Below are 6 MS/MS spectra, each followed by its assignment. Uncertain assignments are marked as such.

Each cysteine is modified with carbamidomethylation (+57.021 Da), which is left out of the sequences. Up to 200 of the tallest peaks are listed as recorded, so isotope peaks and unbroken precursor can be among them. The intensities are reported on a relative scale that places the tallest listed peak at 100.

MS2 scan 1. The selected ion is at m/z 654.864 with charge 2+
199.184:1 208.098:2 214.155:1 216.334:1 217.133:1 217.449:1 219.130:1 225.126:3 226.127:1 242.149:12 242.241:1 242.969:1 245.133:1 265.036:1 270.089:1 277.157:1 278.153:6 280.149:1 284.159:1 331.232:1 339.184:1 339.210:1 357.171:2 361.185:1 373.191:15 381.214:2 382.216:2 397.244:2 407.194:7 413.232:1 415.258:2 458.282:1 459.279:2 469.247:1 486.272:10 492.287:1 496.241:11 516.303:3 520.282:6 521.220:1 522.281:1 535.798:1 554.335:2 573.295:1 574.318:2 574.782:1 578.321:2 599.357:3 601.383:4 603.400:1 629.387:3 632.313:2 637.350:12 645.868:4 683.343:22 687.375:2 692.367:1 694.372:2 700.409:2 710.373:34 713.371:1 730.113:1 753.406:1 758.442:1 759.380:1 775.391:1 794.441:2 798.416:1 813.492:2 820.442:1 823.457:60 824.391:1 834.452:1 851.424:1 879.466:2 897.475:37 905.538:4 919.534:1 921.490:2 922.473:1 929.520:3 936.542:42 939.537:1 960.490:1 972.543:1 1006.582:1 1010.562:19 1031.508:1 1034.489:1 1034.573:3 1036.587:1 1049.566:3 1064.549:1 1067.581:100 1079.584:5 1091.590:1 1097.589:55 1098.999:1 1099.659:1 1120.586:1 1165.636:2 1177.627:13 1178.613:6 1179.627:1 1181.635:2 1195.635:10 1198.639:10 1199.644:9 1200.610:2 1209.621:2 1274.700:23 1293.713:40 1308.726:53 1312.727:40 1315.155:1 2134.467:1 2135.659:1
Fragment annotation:
ion	m/z
y3 +YAK	381.21
y4 +D	496.24
y5 +K(hib)	710.37
y6 +L	823.46
y7 +I	936.54
y8 +M	1067.58
y9 +Q	1195.64
b2 +LQ	242.15
b3 +M	373.19
b4 +I	486.27
b5 +L	599.36
b6 +K(hib)	813.49
b8 +DY	1091.59
y5-H2O	692.37
y8-H2O	1049.57
y9-H2O	1177.63
y9-NH3	1178.61
b2-NH3	225.13
b4-NH3	469.25
b9-NH3++	573.30
a2	214.16
a4	458.28
precursor-H2O++	645.87
precursor	1308.73
internal MI	245.13
Shortlist: {"LQMILK(hib)DYAK": 0.90}

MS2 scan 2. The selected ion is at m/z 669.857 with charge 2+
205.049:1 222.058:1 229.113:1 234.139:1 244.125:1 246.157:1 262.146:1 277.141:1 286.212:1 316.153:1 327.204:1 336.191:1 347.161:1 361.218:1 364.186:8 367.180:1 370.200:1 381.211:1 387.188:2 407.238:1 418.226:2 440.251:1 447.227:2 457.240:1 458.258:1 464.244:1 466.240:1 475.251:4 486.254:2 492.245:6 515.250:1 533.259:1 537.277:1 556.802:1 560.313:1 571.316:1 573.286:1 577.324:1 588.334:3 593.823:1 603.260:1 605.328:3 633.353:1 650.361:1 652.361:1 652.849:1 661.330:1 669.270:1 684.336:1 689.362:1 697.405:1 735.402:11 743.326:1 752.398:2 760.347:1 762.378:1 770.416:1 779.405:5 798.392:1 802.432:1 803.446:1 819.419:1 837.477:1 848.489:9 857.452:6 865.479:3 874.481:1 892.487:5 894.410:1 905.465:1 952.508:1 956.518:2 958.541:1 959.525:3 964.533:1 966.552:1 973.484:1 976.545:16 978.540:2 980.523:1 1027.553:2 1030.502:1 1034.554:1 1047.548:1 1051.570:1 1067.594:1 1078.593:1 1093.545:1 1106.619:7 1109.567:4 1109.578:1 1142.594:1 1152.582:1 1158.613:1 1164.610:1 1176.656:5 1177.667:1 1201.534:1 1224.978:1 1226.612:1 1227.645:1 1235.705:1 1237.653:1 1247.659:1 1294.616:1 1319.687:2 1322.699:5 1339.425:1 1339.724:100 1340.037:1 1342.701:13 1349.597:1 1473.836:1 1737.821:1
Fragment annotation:
ion	m/z
y3 +QYR	466.24
y4 +A	537.28
y5 +L	650.36
y6 +E	779.41
y7 +L	892.49
y8 +K(hib)	1106.62
y9 +M	1237.65
b3 +TMK(hib)	447.23
b4 +L	560.31
b6 +EL	802.43
y6-NH3	762.38
y7-H2O	874.48
Shortlist: {"TMK(hib)LELAQYR": 0.40}

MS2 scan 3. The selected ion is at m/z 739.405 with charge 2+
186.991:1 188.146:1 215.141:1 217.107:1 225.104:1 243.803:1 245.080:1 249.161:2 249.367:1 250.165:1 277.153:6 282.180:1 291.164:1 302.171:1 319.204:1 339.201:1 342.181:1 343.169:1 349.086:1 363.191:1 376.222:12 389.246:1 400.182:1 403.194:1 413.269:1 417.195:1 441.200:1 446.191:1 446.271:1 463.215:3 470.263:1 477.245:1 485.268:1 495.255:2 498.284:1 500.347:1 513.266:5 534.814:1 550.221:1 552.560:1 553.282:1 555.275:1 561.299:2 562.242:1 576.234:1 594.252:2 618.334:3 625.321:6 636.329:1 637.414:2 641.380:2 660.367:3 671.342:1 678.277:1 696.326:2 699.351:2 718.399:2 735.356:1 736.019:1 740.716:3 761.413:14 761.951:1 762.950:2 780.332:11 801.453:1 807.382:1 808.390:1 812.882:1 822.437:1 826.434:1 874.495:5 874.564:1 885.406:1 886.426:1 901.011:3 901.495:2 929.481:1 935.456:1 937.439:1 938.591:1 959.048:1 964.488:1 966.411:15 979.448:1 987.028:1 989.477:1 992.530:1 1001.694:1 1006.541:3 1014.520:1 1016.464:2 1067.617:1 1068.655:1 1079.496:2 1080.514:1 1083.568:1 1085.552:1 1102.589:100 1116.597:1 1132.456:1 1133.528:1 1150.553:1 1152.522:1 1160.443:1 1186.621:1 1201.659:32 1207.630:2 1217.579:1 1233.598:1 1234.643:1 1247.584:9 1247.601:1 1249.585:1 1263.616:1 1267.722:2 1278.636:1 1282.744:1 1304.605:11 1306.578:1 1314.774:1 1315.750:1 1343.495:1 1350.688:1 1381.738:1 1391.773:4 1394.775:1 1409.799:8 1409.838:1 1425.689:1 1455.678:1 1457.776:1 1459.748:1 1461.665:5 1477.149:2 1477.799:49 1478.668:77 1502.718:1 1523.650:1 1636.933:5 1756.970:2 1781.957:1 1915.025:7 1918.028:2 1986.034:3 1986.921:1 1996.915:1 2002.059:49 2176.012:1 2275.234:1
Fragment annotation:
ion	m/z
y2 +K(hib)R	389.25
y3 +G	446.27
y4 +D	561.30
y5 +V	660.37
y6 +T	761.41
y7 +I	874.50
y9 +PM	1102.59
y10 +V	1201.66
b2 +YI	277.15
b3 +V	376.22
a2	249.16
precursor	1477.80
internal PMI	342.18
a2 13C	250.17
Shortlist: {"YIVPMITVDGK(hib)R": 0.90}

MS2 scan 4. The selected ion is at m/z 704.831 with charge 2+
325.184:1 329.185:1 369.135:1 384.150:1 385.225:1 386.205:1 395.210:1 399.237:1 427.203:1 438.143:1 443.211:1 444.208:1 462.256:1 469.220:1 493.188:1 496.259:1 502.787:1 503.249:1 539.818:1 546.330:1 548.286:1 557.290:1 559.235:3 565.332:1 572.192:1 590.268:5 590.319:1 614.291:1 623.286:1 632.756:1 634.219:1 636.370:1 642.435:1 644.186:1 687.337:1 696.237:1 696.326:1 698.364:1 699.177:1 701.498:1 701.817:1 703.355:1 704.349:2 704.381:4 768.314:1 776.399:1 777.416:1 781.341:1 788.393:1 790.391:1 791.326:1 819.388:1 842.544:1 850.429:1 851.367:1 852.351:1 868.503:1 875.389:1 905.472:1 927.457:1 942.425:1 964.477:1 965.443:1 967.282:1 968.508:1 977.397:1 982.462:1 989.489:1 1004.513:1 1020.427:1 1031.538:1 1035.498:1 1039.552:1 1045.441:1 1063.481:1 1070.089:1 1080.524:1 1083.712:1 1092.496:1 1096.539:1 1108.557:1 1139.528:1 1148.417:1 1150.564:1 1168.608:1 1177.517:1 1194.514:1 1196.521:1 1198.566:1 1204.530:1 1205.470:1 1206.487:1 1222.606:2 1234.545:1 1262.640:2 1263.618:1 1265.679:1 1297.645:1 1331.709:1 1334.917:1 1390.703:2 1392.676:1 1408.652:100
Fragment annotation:
ion	m/z
y3 +HDR	427.20
y4 +Y	590.27
y7 +DFI	965.44
y9 +DN	1194.51
b3 +K(hib)DN	444.21
b4 +D	559.24
b6 +FI	819.39
b9 +YHD	1234.55
precursor	1408.65
Shortlist: {"K(hib)DNDFIYHDR": 0.40}

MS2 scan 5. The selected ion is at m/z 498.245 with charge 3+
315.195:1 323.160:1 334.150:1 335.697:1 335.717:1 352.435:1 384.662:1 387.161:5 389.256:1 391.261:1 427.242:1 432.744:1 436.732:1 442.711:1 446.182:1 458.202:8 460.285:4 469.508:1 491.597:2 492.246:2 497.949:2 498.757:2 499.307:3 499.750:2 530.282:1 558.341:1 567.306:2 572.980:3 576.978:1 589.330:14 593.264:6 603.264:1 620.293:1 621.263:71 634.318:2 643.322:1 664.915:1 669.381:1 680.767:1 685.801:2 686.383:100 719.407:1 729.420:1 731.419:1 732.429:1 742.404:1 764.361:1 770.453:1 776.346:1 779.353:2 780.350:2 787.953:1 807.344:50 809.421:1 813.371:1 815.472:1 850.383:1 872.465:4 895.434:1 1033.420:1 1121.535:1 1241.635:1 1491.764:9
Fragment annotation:
ion	m/z
y2 +K(hib)R	389.26
y3 +A	460.29
y4 +E	589.33
y5 +P	686.38
y6 +W	872.47
y6++	436.73
b3 +RDD	387.16
b4 +A	458.20
b5 +Y	621.26
b6 +W	807.34
a5	593.26
precursor-H2O+++	492.25
Shortlist: {"RDDAYWPEAK(hib)R": 0.90}

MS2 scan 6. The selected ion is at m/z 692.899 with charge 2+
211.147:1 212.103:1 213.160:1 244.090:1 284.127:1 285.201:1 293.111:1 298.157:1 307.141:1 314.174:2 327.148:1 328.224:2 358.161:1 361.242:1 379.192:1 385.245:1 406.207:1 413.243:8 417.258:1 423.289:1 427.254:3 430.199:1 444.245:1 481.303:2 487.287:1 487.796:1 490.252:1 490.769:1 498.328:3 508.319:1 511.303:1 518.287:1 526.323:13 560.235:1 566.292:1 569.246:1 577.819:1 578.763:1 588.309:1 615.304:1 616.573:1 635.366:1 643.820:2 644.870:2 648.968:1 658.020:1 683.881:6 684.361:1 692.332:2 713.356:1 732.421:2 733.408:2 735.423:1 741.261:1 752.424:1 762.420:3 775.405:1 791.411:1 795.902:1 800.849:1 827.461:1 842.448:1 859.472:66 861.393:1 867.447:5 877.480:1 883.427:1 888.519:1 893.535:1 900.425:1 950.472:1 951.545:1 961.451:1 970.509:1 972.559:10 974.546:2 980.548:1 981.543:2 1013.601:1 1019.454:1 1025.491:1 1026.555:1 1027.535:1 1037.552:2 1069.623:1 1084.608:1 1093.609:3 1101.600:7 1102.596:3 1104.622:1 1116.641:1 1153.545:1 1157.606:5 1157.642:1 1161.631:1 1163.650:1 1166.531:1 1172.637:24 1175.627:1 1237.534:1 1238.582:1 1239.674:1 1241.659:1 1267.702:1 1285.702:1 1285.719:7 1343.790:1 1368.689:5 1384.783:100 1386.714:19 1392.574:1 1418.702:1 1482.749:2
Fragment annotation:
ion	m/z
y2 +K(hib)K	361.24
y5 +QCL	762.42
y6 +P	859.47
y7 +L	972.56
y8 +E	1101.60
y9 +A	1172.64
y10 +L	1285.72
b2 +VL	213.16
b4 +AE	413.24
b5 +L	526.32
y6-NH3	842.45
y9-H2O++	577.82
y10-H2O	1267.70
b5-H2O	508.32
a4	385.25
a5	498.33
precursor	1384.78
internal LAE	314.17
internal LK(hib)	328.22
internal LAEL	427.25
y8 13C	1102.60
Shortlist: {"VLAELPQCLK(hib)K": 0.75, "VLAELPQCLKK(hib)": 0.10}

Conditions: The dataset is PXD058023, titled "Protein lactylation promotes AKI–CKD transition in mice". The sample material stems from Mus musculus. Protease: trypsin. Measured on timsTOF Pro. Note that fragments of known charge are reported as if singly charged.